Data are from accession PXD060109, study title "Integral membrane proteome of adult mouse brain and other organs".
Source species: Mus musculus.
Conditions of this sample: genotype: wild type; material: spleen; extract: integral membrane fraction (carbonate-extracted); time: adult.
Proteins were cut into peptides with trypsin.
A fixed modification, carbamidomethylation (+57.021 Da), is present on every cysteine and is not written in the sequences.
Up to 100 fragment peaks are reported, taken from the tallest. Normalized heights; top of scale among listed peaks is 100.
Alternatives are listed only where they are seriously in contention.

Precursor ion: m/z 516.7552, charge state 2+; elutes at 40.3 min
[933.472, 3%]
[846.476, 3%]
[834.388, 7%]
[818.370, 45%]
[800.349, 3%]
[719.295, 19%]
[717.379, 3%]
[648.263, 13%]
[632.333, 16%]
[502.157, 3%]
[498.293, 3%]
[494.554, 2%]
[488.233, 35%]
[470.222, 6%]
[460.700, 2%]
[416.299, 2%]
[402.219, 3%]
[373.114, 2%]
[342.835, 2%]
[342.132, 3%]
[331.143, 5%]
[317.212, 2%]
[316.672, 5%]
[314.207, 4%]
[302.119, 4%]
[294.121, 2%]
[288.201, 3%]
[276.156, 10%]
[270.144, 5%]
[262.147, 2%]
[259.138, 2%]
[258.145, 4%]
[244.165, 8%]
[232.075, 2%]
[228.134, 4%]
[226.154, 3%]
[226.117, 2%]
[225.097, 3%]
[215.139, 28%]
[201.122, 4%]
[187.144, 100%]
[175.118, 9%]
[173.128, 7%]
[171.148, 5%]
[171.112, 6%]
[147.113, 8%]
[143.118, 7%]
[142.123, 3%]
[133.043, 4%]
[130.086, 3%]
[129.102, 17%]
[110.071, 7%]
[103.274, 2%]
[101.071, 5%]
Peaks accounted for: 129.102 y1-H2O+, 130.086 y1-NH3+, 133.043 Imm-C(cam), 143.118 VA-CO internal, 147.113 y1+, 171.112 VA internal, 187.144 a2+, 215.139 b2+, 232.075 AC internal, 258.145 y2-H2O+, 276.156 y2+, 314.207 b3+, 331.143 VAC internal, 342.132 PDE internal, 373.114 CPD internal, 470.222 y4-H2O+, 488.233 y4+, 502.157 CPDE internal, 648.263 y5+, 719.295 y6+, 800.349 y7-H2O+, 818.370 y7+
Rank 1: TIVACPDEK, high
Mods: only the fixed ones | Molecular formula: C43H73N11O16S | Calculated mass: 1031.4957 Da | Precursor error: +0.1 ppm | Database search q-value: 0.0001 | Protein: ATP-binding cassette sub-family A member 9 (Abca9, Q8K449) | Species: Mus musculus